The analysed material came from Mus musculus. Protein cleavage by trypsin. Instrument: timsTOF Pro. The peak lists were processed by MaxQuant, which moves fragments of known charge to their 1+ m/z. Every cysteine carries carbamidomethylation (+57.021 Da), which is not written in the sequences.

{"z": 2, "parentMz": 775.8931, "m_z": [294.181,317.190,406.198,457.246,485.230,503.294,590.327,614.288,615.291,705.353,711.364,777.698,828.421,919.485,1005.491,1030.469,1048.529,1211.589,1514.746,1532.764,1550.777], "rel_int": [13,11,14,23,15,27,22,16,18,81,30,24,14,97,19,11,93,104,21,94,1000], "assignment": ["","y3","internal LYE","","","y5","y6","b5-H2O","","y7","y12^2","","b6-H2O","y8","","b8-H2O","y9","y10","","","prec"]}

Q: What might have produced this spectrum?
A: EPLYEK[+86.0368]DSSVAAR (90%)

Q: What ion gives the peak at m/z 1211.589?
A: Ion y10 is the peak at m/z 1211.589: the last 10 residues (YEKDSSVAAR), charge 1+.

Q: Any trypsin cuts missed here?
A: It has none.